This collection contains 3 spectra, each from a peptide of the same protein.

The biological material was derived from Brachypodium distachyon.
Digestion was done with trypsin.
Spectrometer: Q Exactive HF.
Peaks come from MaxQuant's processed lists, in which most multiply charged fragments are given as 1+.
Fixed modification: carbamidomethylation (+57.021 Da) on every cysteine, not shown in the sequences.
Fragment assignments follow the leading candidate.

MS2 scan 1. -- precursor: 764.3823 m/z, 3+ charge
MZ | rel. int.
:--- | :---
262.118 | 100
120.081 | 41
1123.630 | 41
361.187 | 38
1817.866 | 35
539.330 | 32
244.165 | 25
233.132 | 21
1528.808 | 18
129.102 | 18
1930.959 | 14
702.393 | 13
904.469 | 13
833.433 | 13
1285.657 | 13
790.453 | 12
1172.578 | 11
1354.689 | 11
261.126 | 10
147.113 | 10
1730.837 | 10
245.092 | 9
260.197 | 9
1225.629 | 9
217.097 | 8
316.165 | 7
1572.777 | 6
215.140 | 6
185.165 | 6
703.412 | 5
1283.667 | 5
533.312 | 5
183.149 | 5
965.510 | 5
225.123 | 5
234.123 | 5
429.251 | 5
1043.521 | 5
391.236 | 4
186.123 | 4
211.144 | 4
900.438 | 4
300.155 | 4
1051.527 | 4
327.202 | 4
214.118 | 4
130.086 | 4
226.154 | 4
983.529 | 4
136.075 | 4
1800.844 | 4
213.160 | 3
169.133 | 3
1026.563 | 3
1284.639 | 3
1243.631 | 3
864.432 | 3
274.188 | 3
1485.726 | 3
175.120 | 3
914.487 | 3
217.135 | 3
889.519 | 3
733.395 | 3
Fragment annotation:
147.11	y(1) +K
260.20	y(2) +L
391.24	y(3) +M
533.31	y(5) +AA
703.41	y(7) +GI
790.45	y(8) +S
889.52	y(9) +V
1026.56	y(10) +H
1123.63	y(11) +P
1283.67	y(12) +C
1354.69	y(13) +A
1485.73	y(14) +M
1572.78	y(15) +S
1730.84	y(17) +GT
1817.87	y(18) +S
1930.96	y(19) +L
262.12	b(2) +FN
361.19	b(3) +V
129.10	y(1)-H2O
130.09	y(1)-NH3
1800.84	y(18)-NH3
900.44	y(18)-H2O^2
245.09	b(2)-NH3
234.12	a(2)
185.17	int VL-CO
186.12	int NV-CO
213.16	int VL
214.12	int NV
327.20	int NVL
120.08	Imm-F
Candidate sequences:
- FNVLSGTSMACPHVSGIAAMLK 99%

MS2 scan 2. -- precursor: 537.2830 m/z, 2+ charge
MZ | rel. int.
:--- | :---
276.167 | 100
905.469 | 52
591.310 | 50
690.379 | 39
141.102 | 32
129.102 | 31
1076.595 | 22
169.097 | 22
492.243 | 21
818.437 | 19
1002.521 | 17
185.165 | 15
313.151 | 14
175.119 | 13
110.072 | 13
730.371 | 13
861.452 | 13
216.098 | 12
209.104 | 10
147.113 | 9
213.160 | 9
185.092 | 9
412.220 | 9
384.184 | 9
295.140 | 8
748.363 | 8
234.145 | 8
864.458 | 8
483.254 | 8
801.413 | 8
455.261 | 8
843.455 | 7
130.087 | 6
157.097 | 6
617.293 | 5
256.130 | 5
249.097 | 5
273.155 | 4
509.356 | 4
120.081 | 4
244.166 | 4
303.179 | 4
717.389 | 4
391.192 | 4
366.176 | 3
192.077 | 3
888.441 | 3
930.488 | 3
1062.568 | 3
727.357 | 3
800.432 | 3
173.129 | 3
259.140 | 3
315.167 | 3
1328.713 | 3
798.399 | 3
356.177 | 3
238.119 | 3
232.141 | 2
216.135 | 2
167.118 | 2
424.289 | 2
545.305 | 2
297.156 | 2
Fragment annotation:
175.12	y(1) +R
276.17	y(2) +T
391.19	y(3) +D
492.24	y(4) +T
591.31	y(5) +V
690.38	y(6) +V
818.44	y(7) +Q
905.47	y(8) +S
1002.52	y(9) +P
169.10	b(2) +AP
256.13	b(3) +S
384.18	b(4) +Q
483.25	b(5) +V
798.40	b(8) +VTD
259.14	y(2)-NH3
800.43	y(7)-H2O
801.41	y(7)-NH3
888.44	y(8)-NH3
238.12	b(3)-H2O
366.18	b(4)-H2O
141.10	a(2)
455.26	a(5)
157.10	int PS-CO
185.09	int PS
216.10	int SQ
295.14	int PSQ-H2O
297.16	int SQV-H2O
313.15	int PSQ
315.17	int SQV
412.22	int PSQV
Candidate sequences:
- APSQVVTDTR 99%

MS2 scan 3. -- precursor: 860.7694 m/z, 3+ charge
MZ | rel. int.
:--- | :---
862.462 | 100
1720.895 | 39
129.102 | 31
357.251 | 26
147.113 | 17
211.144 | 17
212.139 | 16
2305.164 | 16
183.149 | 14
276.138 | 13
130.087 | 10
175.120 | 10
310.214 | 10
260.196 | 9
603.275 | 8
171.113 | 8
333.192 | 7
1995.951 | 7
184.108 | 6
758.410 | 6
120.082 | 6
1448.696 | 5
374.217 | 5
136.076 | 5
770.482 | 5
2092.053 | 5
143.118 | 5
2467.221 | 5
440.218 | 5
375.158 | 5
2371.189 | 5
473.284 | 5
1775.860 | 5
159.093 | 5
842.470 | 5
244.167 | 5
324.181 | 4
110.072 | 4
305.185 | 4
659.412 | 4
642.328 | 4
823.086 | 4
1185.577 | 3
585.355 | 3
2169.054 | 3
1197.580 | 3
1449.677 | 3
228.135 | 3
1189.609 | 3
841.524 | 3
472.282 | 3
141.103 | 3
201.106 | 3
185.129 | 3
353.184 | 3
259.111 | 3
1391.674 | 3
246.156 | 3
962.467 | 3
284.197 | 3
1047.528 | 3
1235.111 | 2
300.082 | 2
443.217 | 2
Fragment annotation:
147.11	y(1) +K
260.20	y(2) +I
357.25	y(3) +P
472.28	y(4) +D
585.36	y(5) +L
770.48	y(7) +GK
841.52	y(8) +A
1775.86	y(17)
2305.16	y(22)
276.14	b(2) +M[Oxidation]K
1189.61	b(11)
1391.67	b(13) +SD
1448.70	b(14) +G
1995.95	b(19)
129.10	y(1)-H2O
130.09	y(1)-NH3
212.14	b(2)-CH4SO
259.11	b(2)-NH3
310.21	int PLV
136.08	Imm-Y
Candidate sequences:
- M[Oxidation]KPLVYGLDVGSDGCMAGKLDPIK 99%

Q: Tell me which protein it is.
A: Subtilisin-like protease (BRADI_2g51440v3, A0A0Q3N0I0).

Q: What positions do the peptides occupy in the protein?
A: MKPLVYGLDVGSDGCMAGKLDPIK (378-401), APSQVVTDTR (529-538), FNVLSGTSMACPHVSGIAAMLK (542-563).

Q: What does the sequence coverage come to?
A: The peptides cover 56 of the 783 residues, i.e. 7%.